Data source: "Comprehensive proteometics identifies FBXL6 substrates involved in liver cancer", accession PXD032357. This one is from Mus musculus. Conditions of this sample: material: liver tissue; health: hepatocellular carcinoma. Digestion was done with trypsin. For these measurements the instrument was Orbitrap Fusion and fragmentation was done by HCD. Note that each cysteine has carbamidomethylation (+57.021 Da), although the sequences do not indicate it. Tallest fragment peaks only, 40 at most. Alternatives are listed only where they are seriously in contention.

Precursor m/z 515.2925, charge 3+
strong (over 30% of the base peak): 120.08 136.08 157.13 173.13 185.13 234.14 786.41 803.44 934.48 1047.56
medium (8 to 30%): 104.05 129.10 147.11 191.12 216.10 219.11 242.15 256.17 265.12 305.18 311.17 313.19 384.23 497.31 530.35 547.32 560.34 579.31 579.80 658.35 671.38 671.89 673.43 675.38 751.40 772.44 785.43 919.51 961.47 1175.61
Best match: LAALQLMQQK(+114.04)ASK
Reliability: almost certain, 99%
Modifications: a diglycine remnant of ubiquitin on K10; Precursor mass error: +0.3 ppm; Intensity explained: 62%; Bond coverage: 11 of 12; Precursor neutral mass: 1542.856 Da
Marked peaks:
y1+: 147.11
y2+: 234.14
y3+: 305.18
y4+: 547.32
y5+: 675.38
y6+: 803.44
y7+: 934.48
y8+: 1047.56
y9+: 1175.61
b2+: 185.13
b3+: 256.17
b5+: 497.31
y1-H2O+: 129.10
y5-NH3+: 658.35
y6-H2O+: 785.43
y6-NH3+: 786.41
y9-H2O++: 579.31
y9-NH3++: 579.80
a2+: 157.13
internal LQ: 242.15
internal ALQ: 313.19
internal AALQ: 384.23
immonium M: 104.05